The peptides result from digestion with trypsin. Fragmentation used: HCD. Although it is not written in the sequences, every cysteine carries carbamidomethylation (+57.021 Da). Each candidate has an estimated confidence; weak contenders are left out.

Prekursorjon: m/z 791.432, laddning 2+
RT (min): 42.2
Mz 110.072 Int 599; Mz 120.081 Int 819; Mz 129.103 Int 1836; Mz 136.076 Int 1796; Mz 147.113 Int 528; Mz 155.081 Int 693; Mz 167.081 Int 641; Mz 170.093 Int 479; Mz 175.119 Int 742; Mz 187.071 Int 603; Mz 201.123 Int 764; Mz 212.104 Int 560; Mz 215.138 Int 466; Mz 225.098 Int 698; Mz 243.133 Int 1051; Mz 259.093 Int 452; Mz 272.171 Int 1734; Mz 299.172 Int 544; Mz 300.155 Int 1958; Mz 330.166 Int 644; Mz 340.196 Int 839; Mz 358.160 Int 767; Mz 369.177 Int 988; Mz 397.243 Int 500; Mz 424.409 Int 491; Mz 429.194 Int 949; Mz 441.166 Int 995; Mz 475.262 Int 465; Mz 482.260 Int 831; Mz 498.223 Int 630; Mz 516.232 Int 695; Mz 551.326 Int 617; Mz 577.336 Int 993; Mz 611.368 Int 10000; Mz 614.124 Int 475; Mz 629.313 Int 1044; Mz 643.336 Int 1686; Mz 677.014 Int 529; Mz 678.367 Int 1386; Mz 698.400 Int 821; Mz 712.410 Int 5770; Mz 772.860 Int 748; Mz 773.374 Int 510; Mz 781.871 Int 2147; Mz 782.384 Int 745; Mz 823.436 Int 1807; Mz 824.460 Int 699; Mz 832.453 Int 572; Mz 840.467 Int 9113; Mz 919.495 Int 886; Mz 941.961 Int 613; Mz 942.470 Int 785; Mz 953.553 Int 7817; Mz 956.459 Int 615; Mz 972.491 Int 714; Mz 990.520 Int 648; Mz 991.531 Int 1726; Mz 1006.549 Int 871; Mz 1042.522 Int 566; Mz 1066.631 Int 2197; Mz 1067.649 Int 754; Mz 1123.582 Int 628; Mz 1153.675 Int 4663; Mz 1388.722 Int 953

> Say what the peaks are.
ion	m/z
y1	175.12
y2	272.17
y6	611.37
y7	712.41
y8	840.47
y9	953.55
y10	1066.63
y11	1153.68
y11^2	577.34
y13^2	698.40
b2	187.07
b3	300.16
b4	429.19
b5	516.23
b6	629.31
y8-NH3	823.44
b5-H2O	498.22
int PG	155.08
int SL	201.12
int PGG	212.10
int LE-CO	215.14
int LE	243.13
int LES	330.17
int PGGK	340.20
int DLE	358.16

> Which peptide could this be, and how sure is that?
ADLESLLQTPGGKPR
Certainty: 99%
Other contenders: n/a